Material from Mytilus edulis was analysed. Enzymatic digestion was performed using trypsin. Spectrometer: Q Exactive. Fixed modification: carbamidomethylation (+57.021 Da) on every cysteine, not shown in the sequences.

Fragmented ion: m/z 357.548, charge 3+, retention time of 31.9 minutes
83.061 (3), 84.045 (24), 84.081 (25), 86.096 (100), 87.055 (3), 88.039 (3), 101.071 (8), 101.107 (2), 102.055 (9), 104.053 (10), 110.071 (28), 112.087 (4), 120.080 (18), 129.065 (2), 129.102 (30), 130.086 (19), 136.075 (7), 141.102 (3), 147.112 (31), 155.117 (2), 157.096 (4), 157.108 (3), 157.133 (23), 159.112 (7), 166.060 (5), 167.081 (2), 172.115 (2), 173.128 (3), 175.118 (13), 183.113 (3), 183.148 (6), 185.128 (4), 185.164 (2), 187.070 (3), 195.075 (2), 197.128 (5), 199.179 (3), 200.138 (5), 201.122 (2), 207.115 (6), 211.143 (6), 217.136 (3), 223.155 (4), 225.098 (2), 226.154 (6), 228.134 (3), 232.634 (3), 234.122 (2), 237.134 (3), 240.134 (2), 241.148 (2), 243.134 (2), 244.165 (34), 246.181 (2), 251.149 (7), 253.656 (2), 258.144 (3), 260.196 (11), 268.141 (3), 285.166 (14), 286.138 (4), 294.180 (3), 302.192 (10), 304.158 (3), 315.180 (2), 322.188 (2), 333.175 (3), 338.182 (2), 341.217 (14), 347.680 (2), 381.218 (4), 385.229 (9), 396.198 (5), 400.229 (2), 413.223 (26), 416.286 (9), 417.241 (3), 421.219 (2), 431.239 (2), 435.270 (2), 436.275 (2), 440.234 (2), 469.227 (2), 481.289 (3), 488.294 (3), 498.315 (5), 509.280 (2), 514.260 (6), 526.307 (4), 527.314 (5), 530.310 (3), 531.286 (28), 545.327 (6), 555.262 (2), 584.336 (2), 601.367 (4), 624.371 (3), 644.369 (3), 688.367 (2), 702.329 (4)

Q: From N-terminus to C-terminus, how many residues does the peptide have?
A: The peptide has 9 residues.

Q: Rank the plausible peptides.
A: RQQLEGVLK
Estimated confidence: secure, 99%

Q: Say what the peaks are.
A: y1 = 147.112, y2 = 260.196, y4 = 416.286, y5 = 545.327, b2 = 285.166, b3 = 413.223, b3(2+) = 207.115, b4 = 526.307, y1-H2O = 129.102, y1-NH3 = 130.086, y5-H2O = 527.314, b2-NH3 = 268.141, b3-NH3 = 396.198, b4-NH3 = 509.280, b6-H2O(2+) = 347.680, a3 = 385.229, a4 = 498.315, internal-EGV = 286.138, Imm-E-H2O = 84.045, Imm-K-NH3 = 84.081, Imm-L/I = 86.096, Imm-Q = 101.071, Imm-K = 101.107, Imm-E = 102.055, Imm-R-NH3 = 112.087

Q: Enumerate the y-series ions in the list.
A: y1, y2, y4 and y5.

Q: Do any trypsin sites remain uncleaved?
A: 1; cleavage was missed after R1.

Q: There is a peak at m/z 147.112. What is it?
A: That peak, m/z 147.112, is y1: the last residue (K), charge 1+.